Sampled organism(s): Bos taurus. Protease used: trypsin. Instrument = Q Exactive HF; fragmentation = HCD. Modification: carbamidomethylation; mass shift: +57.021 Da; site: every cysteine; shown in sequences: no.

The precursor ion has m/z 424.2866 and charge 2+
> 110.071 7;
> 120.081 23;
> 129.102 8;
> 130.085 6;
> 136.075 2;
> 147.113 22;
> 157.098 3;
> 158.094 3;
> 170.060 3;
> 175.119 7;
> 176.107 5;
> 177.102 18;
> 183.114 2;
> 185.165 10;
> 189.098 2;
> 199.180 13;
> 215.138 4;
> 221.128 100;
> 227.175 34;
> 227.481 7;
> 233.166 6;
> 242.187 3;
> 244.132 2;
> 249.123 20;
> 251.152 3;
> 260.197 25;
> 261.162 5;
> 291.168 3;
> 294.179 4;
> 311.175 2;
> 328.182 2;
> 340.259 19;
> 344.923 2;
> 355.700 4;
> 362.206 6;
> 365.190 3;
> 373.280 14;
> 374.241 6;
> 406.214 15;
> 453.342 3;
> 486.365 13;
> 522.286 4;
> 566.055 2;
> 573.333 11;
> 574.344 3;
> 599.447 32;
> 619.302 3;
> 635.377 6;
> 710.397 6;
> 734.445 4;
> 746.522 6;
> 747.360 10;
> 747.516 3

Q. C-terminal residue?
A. K (lysine).

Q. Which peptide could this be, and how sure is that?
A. TFLIIIK
Confidence in the match: very high
Close rivals: n/a

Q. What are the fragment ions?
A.
* 120.081 = imm(F)
* 129.102 = y_1-H2O
* 130.085 = y_1-NH3
* 147.113 = y_1
* 199.180 = internal LI-CO
* 221.128 = a_2
* 227.175 = internal LI
* 233.166 = internal FL-CO
* 242.187 = y_2-H2O
* 249.123 = b_2
* 260.197 = y_2
* 261.162 = internal FL
* 340.259 = internal LII
* 362.206 = b_3
* 373.280 = y_3
* 374.241 = internal FLI
* 453.342 = internal LIII
* 486.365 = y_4
* 599.447 = y_5
* 746.522 = y_6

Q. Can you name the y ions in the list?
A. y1, y2, y3, y4, y5 and y6.